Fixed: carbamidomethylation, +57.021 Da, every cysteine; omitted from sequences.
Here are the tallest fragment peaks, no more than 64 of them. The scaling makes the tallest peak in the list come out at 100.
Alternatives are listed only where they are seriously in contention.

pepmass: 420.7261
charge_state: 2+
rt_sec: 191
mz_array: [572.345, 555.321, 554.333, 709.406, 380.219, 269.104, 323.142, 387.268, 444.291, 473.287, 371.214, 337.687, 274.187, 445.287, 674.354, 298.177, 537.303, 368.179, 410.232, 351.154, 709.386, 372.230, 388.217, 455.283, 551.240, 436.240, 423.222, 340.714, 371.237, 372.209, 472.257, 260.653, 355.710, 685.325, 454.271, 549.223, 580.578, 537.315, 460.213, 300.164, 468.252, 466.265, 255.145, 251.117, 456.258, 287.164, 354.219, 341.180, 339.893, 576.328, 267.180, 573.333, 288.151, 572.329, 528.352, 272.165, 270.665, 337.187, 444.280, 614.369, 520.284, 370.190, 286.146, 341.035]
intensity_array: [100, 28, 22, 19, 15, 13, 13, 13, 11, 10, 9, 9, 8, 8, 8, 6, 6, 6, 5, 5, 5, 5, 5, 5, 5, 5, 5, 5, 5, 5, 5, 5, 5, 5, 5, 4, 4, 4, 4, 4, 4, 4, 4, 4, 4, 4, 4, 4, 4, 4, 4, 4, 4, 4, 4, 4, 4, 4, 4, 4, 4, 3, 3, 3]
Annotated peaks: y2 +VR (274.187), y3 +I (387.268), y4 +G (444.291), y5 +Q (572.345), y6 +H (709.406), b2 +MH (269.104), y5-NH3 (555.321), internal HQG (323.142)
Leading candidate: MHQGIVR
Confidence in the match: 98%
Chemical formula: C35H61N13O9S
Precursor mass error: -7.1 ppm
Cleavages seen: 5 of 6
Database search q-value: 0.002
Measured neutral mass: 839.438 Da
Order taken from the database: V6-R7

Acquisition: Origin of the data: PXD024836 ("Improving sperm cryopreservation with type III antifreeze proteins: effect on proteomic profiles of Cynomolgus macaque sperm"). Experimental condition: organism: Macaca fascicularis; material: sperm. Proteolysis was carried out with trypsin. The experiment used timsTOF Pro as its mass spectrometer.